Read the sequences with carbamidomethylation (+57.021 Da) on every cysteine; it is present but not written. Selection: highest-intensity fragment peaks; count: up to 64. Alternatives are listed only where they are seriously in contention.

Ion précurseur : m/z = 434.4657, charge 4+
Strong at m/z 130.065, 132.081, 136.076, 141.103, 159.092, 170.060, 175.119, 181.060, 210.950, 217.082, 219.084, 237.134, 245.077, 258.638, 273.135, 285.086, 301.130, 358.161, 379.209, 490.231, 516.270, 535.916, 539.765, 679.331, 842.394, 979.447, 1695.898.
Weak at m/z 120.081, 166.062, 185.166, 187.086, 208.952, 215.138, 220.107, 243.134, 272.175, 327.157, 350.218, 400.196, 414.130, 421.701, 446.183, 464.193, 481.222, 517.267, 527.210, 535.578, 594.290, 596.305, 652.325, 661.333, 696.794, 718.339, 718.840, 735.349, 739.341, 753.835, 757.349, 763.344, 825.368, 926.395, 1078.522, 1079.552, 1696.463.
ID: IWDELVHYYHGFR
Confidence: 98%
Alternatives: none
Calculated mass: 1733.8314 Da
Precursor error: +1.3 ppm
Intensity explained: 63%
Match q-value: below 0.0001
Protein's organism: Drosophila melanogaster
Precursor neutral mass: 1733.834 Da
Order not shown by the fragments: I1-W2, D3-E4, G11-F12
Peak labels:
y1	175.119
y3	379.209
y4	516.270
y4(2+)	258.638
y5	679.331
y6	842.394
y6(2+)	421.701
y7	979.447
y7(2+)	490.231
y7(3+)	327.157
y8	1078.522
y8(2+)	539.765
y9(2+)	596.305
y11(2+)	718.339
y6-NH3	825.368
a2	272.175
internal EL-CO	215.138
internal DE-CO	217.082
internal VH	237.134
internal EL	243.134
internal DE	245.077
internal HY-CO	273.135
internal HY	301.130
internal LVH	350.218
internal DEL	358.161
internal VHY	400.196
internal HYY	464.193
immonium F	120.081
immonium Y	136.076
immonium W	159.092

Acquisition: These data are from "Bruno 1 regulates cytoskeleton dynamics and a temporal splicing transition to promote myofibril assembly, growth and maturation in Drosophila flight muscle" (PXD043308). Organism(s): Drosophila melanogaster. Peptides were generated by digestion with trypsin. Fragmentation was carried out by HCD, with Q Exactive HF as the instrument.